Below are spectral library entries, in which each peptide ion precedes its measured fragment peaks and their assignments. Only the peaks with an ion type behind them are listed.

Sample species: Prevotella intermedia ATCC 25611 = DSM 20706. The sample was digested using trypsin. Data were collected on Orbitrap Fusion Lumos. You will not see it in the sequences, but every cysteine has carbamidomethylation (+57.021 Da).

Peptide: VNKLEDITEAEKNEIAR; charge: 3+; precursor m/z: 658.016
[175.119,21] <y1>
[214.118,15] <b2>
[243.145,15] <internal NK>
[245.077,10] <internal ED>
[342.214,10] <b3>
[358.161,18] <internal LED>
[359.241,12] <y3>
[455.298,16] <b4>
[465.753,12] <y8^2>
[580.798,20] <y10^2>
[581.303,27] <y10^2 isotope>
[586.979,37] <y15^3>
[602.323,34] <y5>
[624.993,20] <y16^3>
[625.330,29] <y16^3 isotope>
[637.343,17] <y11^2>
[652.343,44] <parent-NH3^3>
[694.854,42] <y12^2>
[730.422,20] <y6>
[750.369,11] <y13-H2O^2>
[759.376,72] <y13^2>
[807.408,15] <b14^2>
[815.918,100] <y14^2>
[859.466,24] <y7>
[871.451,18] <y15-NH3^2>
[879.966,47] <y15^2>
[930.498,31] <y8>
[936.989,12] <y16^2>
[1059.539,20] <y9>
[1160.589,31] <y10>
Match probability: 0.99